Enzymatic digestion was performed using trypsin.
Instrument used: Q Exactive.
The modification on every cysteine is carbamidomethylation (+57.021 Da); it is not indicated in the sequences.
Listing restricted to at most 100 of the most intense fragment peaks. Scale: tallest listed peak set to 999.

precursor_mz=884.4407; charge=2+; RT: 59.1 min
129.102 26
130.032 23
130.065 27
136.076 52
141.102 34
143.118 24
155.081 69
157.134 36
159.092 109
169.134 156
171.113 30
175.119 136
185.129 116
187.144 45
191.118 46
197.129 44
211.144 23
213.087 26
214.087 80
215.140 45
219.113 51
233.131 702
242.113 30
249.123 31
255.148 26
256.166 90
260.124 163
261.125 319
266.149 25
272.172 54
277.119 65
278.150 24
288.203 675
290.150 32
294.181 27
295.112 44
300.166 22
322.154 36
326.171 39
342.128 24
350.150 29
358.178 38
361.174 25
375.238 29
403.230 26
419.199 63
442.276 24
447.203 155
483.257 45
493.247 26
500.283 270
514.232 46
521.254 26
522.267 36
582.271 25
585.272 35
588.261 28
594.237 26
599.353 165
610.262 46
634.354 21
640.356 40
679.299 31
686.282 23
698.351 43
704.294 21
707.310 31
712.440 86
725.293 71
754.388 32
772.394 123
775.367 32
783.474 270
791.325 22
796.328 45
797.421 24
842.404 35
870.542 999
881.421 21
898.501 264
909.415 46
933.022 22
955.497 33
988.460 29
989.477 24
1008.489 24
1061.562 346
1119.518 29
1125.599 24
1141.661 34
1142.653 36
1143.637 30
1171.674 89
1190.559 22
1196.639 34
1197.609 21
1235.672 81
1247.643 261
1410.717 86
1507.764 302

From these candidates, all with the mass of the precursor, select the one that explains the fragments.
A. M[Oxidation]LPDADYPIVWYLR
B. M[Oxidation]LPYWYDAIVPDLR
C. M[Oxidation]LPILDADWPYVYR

Result: B, M[Oxidation]LPYWYDAIVPDLR. How many b and y ions does each candidate match? 7 for A, 15 for B and 6 for C.

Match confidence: 99%
Annotated peaks: 136.076 is immonium Y, 157.134 is internal-AI-CO, 159.092 is immonium W, 175.119 is y1, 185.129 is internal-AI, 197.129 is b2-CH4SO, 211.144 is internal-LP, 213.087 is internal-PD, 233.131 is a2, 261.125 is b2, 288.203 is y2, 294.181 is b3-CH4SO, 322.154 is internal-YW-CO, 326.171 is internal-PDL, 350.150 is internal-YW, 358.178 is b3, 403.230 is y3, 447.203 is internal-PYW, 483.257 is y4-NH3, 500.283 is y4, 599.353 is y5, 712.440 is y6, 725.293 is internal-PYWYD, 754.388 is y12²⁺, 783.474 is y7, 796.328 is internal-PYWYDA, 898.501 is y8, 1061.562 is y9, 1247.643 is y10, 1410.717 is y11, 1507.764 is y12